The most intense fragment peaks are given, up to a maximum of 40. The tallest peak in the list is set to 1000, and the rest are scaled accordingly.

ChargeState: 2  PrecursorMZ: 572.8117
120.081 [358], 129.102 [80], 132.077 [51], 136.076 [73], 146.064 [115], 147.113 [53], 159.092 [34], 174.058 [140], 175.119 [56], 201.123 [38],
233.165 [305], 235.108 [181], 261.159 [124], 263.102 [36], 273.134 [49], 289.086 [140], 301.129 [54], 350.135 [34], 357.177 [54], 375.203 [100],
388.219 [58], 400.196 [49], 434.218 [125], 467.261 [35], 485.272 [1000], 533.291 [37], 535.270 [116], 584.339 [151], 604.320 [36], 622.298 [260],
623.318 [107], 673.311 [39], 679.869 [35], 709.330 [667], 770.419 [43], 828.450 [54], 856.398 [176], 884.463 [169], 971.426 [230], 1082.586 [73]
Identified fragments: y5 485.272, imm. F 120.081, a2 233.165, y8 884.463, y6 584.339, y8-NH3²⁺ 434.218, b2 261.159, b3 375.203, y1-H2O 129.102, y4 388.219, internal NW 301.129, y1 147.113, internal NW-CO 273.134, internal NWV 400.196, y7 770.419, y5-H2O 467.261, imm. W 159.092
First choice: FINWVPPSGK
Match confidence: 99%
Not ruled out: none
Mods: none | Elemental formula: C56H81N13O13 | Theoretical neutral mass: 1143.6077 Da | Precursor error: +1.0 ppm | Backbone bonds with an ion: 6 of 9 | Measured neutral mass: 1143.609 Da | Residues whose order the peaks leave open: F1-I2, P7-G9

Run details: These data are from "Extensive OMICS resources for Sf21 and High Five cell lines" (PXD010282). Organisms in this study: Spodoptera frugiperda and Trichoplusia ni. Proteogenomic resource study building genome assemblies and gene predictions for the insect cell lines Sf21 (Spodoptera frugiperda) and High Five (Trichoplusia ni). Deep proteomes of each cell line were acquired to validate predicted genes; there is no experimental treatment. The sample: strain: High Five; material: cells; extract: tryptic peptides, high pH reversed-phase prefractionated; method: MaxQuant Andromeda peak list, HCD FTMS. Enzyme: trypsin. Peaks come from MaxQuant's processed lists, in which most multiply charged fragments are given as 1+.